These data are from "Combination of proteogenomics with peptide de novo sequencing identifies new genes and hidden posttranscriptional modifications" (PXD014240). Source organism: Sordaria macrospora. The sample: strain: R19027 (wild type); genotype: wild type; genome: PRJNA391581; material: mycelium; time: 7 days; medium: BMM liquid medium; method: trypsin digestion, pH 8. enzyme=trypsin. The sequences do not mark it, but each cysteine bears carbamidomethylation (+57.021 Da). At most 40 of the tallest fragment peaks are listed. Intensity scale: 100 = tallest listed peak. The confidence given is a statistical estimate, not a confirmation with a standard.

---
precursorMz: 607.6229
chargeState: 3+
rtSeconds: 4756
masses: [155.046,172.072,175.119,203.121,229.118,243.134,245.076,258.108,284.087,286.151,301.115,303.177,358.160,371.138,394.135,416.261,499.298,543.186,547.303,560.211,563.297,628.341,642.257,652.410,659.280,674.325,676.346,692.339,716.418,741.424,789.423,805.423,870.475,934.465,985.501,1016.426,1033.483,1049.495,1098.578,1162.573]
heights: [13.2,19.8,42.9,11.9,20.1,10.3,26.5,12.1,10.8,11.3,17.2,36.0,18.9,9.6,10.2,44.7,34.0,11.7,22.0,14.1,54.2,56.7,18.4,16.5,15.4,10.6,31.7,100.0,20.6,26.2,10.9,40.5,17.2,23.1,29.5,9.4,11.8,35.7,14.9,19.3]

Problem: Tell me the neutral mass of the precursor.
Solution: Result 1819.847 Da; calc: (m/z − 1.00728) × 3.

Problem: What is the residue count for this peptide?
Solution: Residues: 15.

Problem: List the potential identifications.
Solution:
* GNEQMVLDELEM[Oxidation]LQR (confidence 99%)

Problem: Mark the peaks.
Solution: 155.046 b_2-NH3, 172.072 b_2, 175.119 y_1, 229.118 internal LD, 243.134 internal EL, 245.076 internal DE, 258.108 internal EQ, 284.087 b_3-NH3, 286.151 y_2-NH3, 301.115 b_3, 303.177 y_2, 358.160 internal LDE, 416.261 y_3, 499.298 y_4-CH4SO, 543.186 b_5-NH3, 560.211 b_5, 563.297 y_4, 628.341 y_5-CH4SO, 642.257 b_6-NH3, 659.280 b_6, 674.325 y_5-H2O, 692.339 y_5, 741.424 y_6-CH4SO, 805.423 y_6, 934.465 y_7, 1016.426 b_9, 1049.495 y_8, 1098.578 y_9-CH4SO, 1162.573 y_9

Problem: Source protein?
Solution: calcium/calmodulin-dependent protein kinase (SMACR_04619, A0A8S9A796), residues 59 to 73.

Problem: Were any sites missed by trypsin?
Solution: None.

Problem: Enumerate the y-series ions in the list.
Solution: y1, y2, y3, y4, y5, y6, y7, y8 and y9.

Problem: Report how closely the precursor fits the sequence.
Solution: Compared with the calculated m/z (607.6221), the error amounts to +1.3 ppm.